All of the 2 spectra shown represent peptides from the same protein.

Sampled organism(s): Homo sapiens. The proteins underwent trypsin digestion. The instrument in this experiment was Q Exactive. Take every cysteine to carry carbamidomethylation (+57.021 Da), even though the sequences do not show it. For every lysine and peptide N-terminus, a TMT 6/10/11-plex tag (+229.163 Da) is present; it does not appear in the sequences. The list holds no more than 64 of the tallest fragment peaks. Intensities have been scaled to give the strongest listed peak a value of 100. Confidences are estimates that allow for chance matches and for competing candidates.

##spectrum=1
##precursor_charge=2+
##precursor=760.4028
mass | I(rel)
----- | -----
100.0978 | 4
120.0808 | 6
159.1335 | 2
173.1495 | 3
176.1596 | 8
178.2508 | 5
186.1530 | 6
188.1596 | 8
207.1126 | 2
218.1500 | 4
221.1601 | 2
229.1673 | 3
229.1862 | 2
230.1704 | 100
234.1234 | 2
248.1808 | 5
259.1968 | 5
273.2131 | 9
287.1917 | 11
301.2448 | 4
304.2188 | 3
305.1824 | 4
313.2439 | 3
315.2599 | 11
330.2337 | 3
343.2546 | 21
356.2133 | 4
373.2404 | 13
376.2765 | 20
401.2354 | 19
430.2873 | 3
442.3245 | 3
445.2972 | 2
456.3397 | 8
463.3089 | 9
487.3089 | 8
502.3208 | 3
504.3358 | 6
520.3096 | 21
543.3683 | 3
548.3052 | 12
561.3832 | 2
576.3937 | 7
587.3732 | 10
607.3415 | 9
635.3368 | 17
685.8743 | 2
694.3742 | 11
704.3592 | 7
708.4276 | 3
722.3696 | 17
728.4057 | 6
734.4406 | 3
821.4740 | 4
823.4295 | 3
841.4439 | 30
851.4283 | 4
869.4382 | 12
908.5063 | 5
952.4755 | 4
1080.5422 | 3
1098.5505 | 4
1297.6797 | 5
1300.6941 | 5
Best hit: GNFSSFM[+15.9949]QK [confident, 99%]
Labelled peaks: F immonium = 120.0808, tag ion = 230.1704, a1 = 259.1968, b1 = 287.1917, a2 = 373.2404, y1 = 376.2765, b2 = 401.2354, y2-NH3 = 487.3089, y2 = 504.3358, a3 = 520.3096, b3 = 548.3052, y3-CH4SO = 587.3732, a4 = 607.3415, b4 = 635.3368, a5 = 694.3742, b5-H2O = 704.3592, b5 = 722.3696, p-CH4SO++ = 728.4057, y4-CH4SO = 734.4406, y5-CH4SO = 821.4740, a6 = 841.4439, b6-H2O = 851.4283, b6 = 869.4382, y6-CH4SO = 908.5063, b7-CH4SO = 952.4755

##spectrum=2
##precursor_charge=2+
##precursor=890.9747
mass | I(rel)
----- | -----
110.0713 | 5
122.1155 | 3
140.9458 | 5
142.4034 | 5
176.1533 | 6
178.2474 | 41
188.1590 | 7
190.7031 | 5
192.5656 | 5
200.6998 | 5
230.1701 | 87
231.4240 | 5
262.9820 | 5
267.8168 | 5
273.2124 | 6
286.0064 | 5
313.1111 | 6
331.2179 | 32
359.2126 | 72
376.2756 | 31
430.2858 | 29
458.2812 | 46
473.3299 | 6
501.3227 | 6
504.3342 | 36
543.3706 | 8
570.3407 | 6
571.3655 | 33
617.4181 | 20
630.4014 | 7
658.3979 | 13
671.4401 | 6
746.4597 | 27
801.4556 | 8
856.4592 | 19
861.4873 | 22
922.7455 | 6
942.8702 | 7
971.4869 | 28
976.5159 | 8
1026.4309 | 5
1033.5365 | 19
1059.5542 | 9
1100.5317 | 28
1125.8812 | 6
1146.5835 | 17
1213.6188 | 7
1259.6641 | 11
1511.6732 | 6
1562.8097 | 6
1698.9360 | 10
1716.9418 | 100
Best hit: EVLSM[+15.9949]DDEIQK [confident, 99%]
Labelled peaks: tag ion = 230.1701, a1 = 331.2179, b1 = 359.2126, y1 = 376.2756, a2 = 430.2858, b2 = 458.2812, y2 = 504.3342, a3 = 543.3706, b3 = 571.3655, y3 = 617.4181, a4 = 630.4014, b4 = 658.3979, y4 = 746.4597, b6-CH4SO = 856.4592, y5 = 861.4873, b7-CH4SO = 971.4869, y6 = 976.5159, y7-CH4SO = 1059.5542, b8-CH4SO = 1100.5317, y8-CH4SO = 1146.5835, b9-CH4SO = 1213.6188, y9-CH4SO = 1259.6641

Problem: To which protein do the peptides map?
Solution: Glutamine--fructose-6-phosphate aminotransferase [isomerizing] 1 (GFPT1, Q06210).

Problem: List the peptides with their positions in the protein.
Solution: GNFSSFMQK (337-345), EVLSMDDEIQK (537-547).

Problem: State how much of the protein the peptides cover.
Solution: The protein has 699 residues and they cover 20 of them (3%).